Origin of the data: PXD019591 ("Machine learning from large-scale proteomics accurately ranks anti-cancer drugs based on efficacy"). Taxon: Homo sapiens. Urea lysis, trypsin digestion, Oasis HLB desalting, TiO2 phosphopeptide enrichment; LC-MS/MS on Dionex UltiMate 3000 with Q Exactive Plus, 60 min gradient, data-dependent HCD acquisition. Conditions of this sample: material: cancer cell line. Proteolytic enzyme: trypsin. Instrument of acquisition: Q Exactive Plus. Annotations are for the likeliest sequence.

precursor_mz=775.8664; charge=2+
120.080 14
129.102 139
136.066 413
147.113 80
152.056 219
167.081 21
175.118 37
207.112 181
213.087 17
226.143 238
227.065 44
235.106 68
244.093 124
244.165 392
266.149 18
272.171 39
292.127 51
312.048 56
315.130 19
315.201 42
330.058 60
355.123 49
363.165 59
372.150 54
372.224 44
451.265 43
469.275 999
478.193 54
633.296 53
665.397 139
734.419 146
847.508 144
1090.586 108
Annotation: 147.113 y(1) +K; 244.165 y(2) +P; 315.201 y(3) +A; 372.224 y(4) +G; 469.275 y(5) +P; 665.397 y(7) +PV; 235.106 b(2) +AY; 363.165 b(3) +Q; 478.193 b(4) +D; 129.102 y(1)-H2O; 734.419 y(8)-H3PO4; 847.508 y(9)-H3PO4; 1090.586 y(11)-H3PO4; 207.112 a(2); 244.093 int(QD); 292.127 int(YQ); 372.150 int(QDQ)
Top candidate: AYQDQIS[+79.9663]PVPGAPK (confident)
Mods: phosphorylation on S7 | Chemical formula: C66H104N17O24P | Monoisotopic mass: 1549.7178 Da | Precursor mass error: +0.3 ppm | Explained intensity: 68% | Bonds covered: 9 of 13 | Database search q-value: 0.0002 | Observed mass: 1549.718 Da | Stretches of unproven order: A1-Y2, Q5-S7, P8-V9